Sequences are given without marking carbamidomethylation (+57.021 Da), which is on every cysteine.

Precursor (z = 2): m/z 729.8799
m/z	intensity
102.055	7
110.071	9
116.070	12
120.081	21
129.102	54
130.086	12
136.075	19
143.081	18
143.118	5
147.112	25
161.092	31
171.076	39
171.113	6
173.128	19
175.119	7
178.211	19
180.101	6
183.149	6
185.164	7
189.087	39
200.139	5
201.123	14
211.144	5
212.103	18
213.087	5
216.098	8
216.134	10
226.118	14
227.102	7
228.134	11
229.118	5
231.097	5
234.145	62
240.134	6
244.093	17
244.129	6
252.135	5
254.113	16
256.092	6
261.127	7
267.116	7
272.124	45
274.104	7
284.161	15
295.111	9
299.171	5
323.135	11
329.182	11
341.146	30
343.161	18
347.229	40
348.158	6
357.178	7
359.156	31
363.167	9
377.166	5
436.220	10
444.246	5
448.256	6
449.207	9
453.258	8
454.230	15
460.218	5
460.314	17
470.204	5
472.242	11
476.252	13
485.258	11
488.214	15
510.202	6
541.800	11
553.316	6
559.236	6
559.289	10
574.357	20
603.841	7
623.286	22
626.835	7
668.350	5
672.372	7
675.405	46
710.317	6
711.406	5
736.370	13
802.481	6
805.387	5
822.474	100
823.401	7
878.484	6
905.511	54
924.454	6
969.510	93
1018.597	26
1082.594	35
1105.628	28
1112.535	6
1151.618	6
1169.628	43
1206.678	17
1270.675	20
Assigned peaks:
m/z 147.112: y1
m/z 234.145: y2
m/z 347.229: y3
m/z 460.314: y4
m/z 574.357: y5
m/z 675.405: y6
m/z 822.474: y7
m/z 969.510: y8
m/z 485.258: y8++
m/z 1082.594: y9
m/z 541.800: y9++
m/z 1169.628: y10
m/z 1270.675: y11
m/z 189.087: b2
m/z 377.166: b4
m/z 1112.535: b10
m/z 129.102: y1-H2O
m/z 130.086: y1-NH3
m/z 216.134: y2-H2O
m/z 905.511: y8-CH4SO
m/z 453.258: y8-CH4SO++
m/z 476.252: y8-H2O++
m/z 1018.597: y9-CH4SO
m/z 1105.628: y10-CH4SO
m/z 1151.618: y10-H2O
m/z 1206.678: y11-CH4SO
m/z 626.835: y11-H2O++
m/z 171.076: b2-H2O
m/z 272.124: b3-H2O
m/z 359.156: b4-H2O
m/z 472.242: b5-H2O
m/z 161.092: a2
m/z 173.128: int SL-CO
m/z 200.139: int NI-CO
m/z 201.123: int SL
m/z 216.098: int TN
m/z 228.134: int NI
m/z 261.127: int LM(ox)
m/z 267.116: int M(ox)F-CO
m/z 295.111: int M(ox)F
m/z 329.182: int TNI
m/z 348.158: int SLM(ox)
m/z 363.167: int FTN
m/z 449.207: int TSLM(ox)
m/z 510.202: int M(ox)FTN
m/z 120.081: immonium F
Candidate: STTSLM(ox)FTNILSK
Chance of being right: 99%
PTMs: oxidation on M6
Chemical formula: C63H107N15O22S
Monoisotopic mass: 1457.7436 Da
Precursor error: +1.1 ppm
Matched intensity: 69%
Cleavages seen: 11 of 12
Stretches of unproven order: S1-T2

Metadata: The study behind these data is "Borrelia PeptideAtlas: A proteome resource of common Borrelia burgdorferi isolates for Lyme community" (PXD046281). Origin (species): Borreliella burgdorferi. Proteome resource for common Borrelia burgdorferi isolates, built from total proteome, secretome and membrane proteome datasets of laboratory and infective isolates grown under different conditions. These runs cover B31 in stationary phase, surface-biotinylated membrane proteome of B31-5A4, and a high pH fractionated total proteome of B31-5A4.